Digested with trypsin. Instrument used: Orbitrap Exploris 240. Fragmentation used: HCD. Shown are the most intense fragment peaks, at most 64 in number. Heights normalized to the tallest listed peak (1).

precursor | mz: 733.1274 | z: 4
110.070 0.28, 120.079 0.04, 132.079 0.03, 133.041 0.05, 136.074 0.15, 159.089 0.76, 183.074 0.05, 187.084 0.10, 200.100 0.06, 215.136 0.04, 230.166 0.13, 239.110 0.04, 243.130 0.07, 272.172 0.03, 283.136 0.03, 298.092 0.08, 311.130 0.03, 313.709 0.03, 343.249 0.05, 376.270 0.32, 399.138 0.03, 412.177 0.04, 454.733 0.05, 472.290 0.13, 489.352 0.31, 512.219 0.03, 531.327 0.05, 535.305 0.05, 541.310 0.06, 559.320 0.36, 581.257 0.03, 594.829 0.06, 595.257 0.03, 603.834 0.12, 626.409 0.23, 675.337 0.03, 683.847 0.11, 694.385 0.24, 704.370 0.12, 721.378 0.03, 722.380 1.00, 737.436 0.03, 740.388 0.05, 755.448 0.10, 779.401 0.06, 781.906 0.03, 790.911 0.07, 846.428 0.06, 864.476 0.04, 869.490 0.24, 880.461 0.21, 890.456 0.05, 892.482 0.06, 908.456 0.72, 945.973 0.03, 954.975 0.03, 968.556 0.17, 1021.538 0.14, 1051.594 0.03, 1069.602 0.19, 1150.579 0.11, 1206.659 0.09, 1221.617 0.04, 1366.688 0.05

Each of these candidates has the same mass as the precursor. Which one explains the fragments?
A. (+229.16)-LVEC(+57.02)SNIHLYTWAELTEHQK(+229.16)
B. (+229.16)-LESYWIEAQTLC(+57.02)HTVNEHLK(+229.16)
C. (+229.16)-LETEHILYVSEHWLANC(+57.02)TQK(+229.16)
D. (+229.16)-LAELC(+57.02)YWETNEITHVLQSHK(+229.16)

The answer is B. Matched b and y ions stand at 2 for A, 25 for B, 4 for C and 2 for D.

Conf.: 99%
Peak identities: {"y1 +K(+229.16)": 376.270, "y2 +L": 489.352, "y3 +H": 626.409, "y3^2": 313.709, "y4 +E": 755.448, "y5 +N": 869.490, "y6 +V": 968.556, "y7 +T": 1069.602, "y7^2": 535.305, "y8 +H": 1206.659, "y8^2": 603.834, "y9 +C(+57.02)": 1366.688, "y9^2": 683.847, "y10^2 +L": 740.388, "y11^2 +T": 790.911, "y13^2 +AQ": 890.456, "y14^2 +E": 954.975, "b1 +(+229.16)-L": 343.249, "b2 +E": 472.290, "b3 +S": 559.320, "b4 +Y": 722.380, "b5 +W": 908.456, "b6 +I": 1021.538, "b7 +E": 1150.579, "b8 +A": 1221.617, "y4-H2O": 737.436, "y7-H2O": 1051.594, "y8-H2O^2": 594.829, "y9-NH3^2": 675.337, "y11-H2O^2": 781.906, "y12-NH3^2": 846.428, "y14-H2O^2": 945.973, "b3-H2O": 541.310, "b4-H2O": 704.370, "a3": 531.327, "a4": 694.385, "a5": 880.461, "internal-AQ": 200.100, "internal-TL": 215.136, "internal-HT": 239.110, "internal-IE": 243.130, "internal-C(+57.02)H": 298.092, "internal-C(+57.02)HT": 399.138, "internal-TLC(+57.02)H": 512.219, "Imm-H": 110.070, "Imm-C(cam)": 133.041, "Imm-Y": 136.074, "Imm-W": 159.089, "whole tag": 230.166}